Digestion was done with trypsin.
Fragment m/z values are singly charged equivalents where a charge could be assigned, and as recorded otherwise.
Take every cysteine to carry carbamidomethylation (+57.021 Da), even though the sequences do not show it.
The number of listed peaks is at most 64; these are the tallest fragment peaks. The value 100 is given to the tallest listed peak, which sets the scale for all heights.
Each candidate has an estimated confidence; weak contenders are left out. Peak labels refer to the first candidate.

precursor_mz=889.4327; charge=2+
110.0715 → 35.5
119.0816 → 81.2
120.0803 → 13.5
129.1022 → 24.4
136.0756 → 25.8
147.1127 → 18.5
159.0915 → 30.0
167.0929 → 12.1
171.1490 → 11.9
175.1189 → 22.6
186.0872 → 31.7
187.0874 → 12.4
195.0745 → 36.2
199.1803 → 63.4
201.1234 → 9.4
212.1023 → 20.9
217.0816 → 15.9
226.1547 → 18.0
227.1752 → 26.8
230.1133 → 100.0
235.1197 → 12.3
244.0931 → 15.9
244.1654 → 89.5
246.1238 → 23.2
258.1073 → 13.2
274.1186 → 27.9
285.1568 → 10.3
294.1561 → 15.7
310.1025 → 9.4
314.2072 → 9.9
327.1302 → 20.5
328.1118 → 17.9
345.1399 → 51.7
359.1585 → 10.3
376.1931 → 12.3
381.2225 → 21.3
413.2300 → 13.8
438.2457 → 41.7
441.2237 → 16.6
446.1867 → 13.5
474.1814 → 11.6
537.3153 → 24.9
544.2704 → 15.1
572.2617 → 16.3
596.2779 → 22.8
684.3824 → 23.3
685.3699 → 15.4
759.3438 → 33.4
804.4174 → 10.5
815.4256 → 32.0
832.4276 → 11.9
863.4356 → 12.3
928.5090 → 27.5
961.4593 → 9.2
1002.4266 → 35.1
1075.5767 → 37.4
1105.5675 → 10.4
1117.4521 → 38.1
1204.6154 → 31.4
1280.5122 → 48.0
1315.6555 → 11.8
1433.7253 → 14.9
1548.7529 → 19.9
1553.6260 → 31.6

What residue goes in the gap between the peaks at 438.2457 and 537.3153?
Measured gap 99.0696 versus residue mass 99.0684: a match to valine (V).

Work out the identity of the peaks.
147.1127 = y1 +K, 244.1654 = y2 +P, 381.2225 = y3 +H, 438.2457 = y4 +G, 537.3153 = y5 +V, 684.3824 = y6 +F, 815.4256 = y7 +M, 928.5090 = y8 +L, 1075.5767 = y9 +F, 1204.6154 = y10 +E, 1433.7253 = y12 +TQ, 1548.7529 = y13 +D, 230.1133 = b2 +TQ, 345.1399 = b3 +D, 446.1867 = b4 +T, 129.1022 = y1-H2O, 226.1547 = y2-H2O, 1315.6555 = y11-NH3, 212.1023 = b2-H2O, 327.1302 = b3-H2O, 328.1118 = b3-NH3, 759.3438 = b13-NH3^2+, 217.0816 = internal DT, 235.1197 = internal HP, 244.0931 = internal QD, 258.1073 = internal QE, 294.1561 = internal VGH, 359.1585 = internal TQE, 441.2237 = internal FVGH, 474.1814 = internal DTQE, 110.0715 = imm. H, 120.0803 = imm. F

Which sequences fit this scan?
- TQDTQEFLMFVGHPK [99%]

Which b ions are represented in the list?
b2, b3 and b4.

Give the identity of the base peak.
The ion b2 gives the peak at m/z 230.1133; it corresponds to the first 2 residues (TQ), charge 1+.